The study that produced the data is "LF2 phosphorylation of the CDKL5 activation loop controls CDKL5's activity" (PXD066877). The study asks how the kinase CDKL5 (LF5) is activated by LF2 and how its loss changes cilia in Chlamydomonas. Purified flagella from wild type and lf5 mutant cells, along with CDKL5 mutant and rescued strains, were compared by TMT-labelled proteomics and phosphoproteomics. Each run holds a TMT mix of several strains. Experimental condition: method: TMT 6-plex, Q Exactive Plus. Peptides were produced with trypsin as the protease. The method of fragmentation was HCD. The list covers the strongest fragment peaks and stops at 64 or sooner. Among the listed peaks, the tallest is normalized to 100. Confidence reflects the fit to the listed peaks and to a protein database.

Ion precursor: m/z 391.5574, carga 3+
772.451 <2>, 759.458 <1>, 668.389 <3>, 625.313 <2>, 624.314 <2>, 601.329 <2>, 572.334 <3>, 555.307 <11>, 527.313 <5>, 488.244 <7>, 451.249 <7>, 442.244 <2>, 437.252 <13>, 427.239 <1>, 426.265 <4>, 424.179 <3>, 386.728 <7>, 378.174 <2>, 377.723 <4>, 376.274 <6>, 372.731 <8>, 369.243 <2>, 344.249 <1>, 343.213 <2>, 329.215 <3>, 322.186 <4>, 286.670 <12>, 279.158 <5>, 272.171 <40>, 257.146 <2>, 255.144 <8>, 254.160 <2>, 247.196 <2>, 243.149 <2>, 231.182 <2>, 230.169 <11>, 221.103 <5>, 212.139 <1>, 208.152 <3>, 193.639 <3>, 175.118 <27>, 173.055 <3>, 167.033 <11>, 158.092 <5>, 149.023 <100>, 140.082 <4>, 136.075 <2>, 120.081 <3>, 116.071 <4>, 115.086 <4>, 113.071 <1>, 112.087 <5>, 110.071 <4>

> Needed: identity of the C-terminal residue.
R, arginine.

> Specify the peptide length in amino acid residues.
The peptide has 8 residues.

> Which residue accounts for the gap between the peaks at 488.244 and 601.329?
The match is leucine or isoleucine (L/I): gap 113.085, residue mass 113.084.

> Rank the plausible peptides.
[TMT6plex]-RGELSEPR [secure, 99%]

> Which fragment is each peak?
imm R-17 112.09 | y(1)-17 158.09 | y(1) 175.12 | b(1)^2 193.64 | cleaved tag 230.17 | y(2)-18 254.16 | y(2)-17 255.14 | y(2) 272.17 | b(3)^2 286.67 | b(4)^2 343.21 | b(5)-18^2 377.72 | b(5)^2 386.73 | b(2)-17 426.27 | b(6)-18^2 442.24 | b(6)^2 451.25 | y(4) 488.24 | b(3)-17 555.31 | b(3) 572.33 | y(5) 601.33 | b(4)-17 668.39 | b(5) 772.45

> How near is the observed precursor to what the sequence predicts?
The mass error is -0.7 ppm, as the calculated m/z is 391.5577.

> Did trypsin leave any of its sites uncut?
Missed cleavage count: 1; located after R1.